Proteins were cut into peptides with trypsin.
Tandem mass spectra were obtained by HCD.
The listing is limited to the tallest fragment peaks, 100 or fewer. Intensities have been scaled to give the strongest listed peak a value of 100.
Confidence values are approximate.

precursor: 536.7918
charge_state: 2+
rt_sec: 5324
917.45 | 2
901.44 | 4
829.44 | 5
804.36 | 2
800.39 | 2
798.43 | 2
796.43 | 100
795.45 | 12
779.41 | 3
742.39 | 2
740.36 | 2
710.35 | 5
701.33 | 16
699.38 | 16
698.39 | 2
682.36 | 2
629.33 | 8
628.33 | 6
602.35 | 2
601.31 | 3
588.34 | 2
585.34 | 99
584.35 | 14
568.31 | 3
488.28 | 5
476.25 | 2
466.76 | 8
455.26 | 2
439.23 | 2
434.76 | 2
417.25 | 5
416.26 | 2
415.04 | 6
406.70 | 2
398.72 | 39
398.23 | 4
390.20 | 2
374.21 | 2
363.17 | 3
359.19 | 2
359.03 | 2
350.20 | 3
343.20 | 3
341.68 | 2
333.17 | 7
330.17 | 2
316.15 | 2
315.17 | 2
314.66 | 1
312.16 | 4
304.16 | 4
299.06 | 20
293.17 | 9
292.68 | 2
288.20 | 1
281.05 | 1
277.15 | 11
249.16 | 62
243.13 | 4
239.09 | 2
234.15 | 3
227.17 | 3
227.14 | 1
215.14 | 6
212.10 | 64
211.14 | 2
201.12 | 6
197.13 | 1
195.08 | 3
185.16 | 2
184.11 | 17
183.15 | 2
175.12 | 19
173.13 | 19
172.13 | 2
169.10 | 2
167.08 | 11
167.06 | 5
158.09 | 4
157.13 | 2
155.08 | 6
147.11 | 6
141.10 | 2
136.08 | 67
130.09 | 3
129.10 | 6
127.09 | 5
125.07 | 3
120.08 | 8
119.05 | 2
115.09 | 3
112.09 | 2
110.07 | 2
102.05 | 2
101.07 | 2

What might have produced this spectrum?
YLPNPALQ[Deamidated]R
Estimated confidence: very high

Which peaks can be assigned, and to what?
112.09 -> R-NH3 immonium | 136.08 -> Y immonium | 141.10 -> internal PA-CO | 158.09 -> y1-NH3 | 169.10 -> internal PA | 175.12 -> y1 | 183.15 -> internal LP-CO | 184.11 -> internal PN-CO | 211.14 -> internal LP | 212.10 -> internal PN | 215.14 -> internal LQ[Deamidated]-CO | 243.13 -> internal LQ[Deamidated] | 249.16 -> a2 | 277.15 -> b2 | 293.17 -> y5^2 | 304.16 -> y2 | 341.68 -> y6-NH3^2 | 350.20 -> y6^2 | 374.21 -> b3 | 390.20 -> y7-NH3^2 | 398.72 -> y7^2 | 417.25 -> y3 | 455.26 -> y8^2 | 488.28 -> y4 | 568.31 -> y5-NH3 | 585.34 -> y5 | 682.36 -> y6-NH3 | 699.38 -> y6 | 779.41 -> y7-NH3 | 796.43 -> y7